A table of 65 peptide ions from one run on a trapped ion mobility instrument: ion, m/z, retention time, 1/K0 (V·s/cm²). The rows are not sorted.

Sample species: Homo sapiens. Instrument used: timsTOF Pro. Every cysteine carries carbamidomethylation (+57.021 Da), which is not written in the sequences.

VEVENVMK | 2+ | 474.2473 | 34.3 min | 0.827
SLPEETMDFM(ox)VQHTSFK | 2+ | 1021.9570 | 61.4 min | 1.234
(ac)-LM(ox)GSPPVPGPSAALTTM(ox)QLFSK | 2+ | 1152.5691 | 79.2 min | 1.284
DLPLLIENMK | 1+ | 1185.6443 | 79.5 min | 0.780
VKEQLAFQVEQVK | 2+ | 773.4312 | 45.2 min | 1.065
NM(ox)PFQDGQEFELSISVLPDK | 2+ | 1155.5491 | 86.9 min | 1.263
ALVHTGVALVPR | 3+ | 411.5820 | 43.5 min | 0.797
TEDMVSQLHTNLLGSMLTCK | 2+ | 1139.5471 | 79.8 min | 1.274
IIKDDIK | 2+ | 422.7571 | 12.8 min | 0.795
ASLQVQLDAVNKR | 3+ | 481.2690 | 41.9 min | 0.784
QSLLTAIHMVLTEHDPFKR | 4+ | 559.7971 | 86.1 min | 0.826
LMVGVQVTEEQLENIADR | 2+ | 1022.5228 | 81.1 min | 1.217
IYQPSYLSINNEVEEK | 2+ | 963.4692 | 59.9 min | 1.160
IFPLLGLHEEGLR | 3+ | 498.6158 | 72.0 min | 0.876
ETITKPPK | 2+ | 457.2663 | 11.7 min | 0.810
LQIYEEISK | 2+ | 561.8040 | 48.9 min | 0.889
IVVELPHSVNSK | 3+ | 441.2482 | 43.5 min | 0.801
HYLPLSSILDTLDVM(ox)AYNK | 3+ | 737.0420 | 94.6 min | 1.020
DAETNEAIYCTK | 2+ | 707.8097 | 33.0 min | 0.981
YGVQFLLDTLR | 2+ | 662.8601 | 87.7 min | 0.972
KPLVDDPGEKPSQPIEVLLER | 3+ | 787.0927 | 62.7 min | 0.959
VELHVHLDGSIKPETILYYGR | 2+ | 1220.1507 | 68.9 min | 1.308
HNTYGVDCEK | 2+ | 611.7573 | 15.2 min | 0.906
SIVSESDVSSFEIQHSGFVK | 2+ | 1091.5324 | 64.7 min | 1.339
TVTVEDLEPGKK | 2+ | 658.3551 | 37.2 min | 0.990
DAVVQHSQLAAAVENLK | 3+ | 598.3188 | 58.0 min | 0.910
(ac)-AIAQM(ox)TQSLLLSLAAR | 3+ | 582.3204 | 68.9 min | 0.874
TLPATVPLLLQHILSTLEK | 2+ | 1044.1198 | 109.4 min | 1.336
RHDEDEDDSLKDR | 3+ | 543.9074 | 4.0 min | 0.842
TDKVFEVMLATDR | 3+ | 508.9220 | 59.4 min | 0.809
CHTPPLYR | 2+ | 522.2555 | 21.7 min | 0.862
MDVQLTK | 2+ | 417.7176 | 32.0 min | 0.764
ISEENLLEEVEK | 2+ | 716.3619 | 39.0 min | 1.000
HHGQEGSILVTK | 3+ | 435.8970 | 17.0 min | 0.776
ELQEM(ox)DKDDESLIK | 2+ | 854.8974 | 35.6 min | 1.073
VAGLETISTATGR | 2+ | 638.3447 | 46.3 min | 0.942
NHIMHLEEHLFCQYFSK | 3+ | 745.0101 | 61.7 min | 0.982
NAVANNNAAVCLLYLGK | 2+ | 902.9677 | 69.8 min | 1.121
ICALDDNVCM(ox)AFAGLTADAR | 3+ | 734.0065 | 84.6 min | 0.922
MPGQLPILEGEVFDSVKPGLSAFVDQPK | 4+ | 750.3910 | 100.6 min | 0.981
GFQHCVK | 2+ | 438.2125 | 1.8 min | 0.795
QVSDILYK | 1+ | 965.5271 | 39.3 min | 1.171
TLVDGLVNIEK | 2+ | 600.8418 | 65.1 min | 0.930
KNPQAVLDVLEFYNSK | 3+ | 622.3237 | 74.4 min | 0.820
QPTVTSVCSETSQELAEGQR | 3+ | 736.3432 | 48.4 min | 0.996
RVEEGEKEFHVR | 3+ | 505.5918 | 19.4 min | 0.819
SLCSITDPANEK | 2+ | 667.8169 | 38.2 min | 0.972
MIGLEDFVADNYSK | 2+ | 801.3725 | 77.4 min | 1.057
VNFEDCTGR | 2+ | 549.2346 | 29.0 min | 0.864
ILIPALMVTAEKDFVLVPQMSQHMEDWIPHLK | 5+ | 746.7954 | 107.5 min | 0.992
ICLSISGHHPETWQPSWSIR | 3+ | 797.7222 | 64.6 min | 0.972
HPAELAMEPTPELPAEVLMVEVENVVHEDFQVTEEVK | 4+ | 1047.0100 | 112.7 min | 1.018
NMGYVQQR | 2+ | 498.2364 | 21.1 min | 0.847
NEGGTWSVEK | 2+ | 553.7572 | 28.1 min | 0.866
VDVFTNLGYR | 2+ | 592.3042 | 61.0 min | 0.900
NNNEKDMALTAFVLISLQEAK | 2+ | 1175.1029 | 94.3 min | 1.301
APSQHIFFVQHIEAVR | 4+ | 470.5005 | 51.8 min | 0.840
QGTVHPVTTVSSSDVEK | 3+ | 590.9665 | 30.2 min | 0.842
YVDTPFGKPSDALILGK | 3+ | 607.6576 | 67.4 min | 0.837
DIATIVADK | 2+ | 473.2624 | 46.6 min | 0.830
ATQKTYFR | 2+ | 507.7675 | 72.1 min | 0.840
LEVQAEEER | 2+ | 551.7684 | 26.5 min | 0.897
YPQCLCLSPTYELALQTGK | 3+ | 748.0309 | 76.8 min | 0.990
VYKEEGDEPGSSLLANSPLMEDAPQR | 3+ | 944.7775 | 66.8 min | 1.008
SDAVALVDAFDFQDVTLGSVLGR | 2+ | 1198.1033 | 107.0 min | 1.316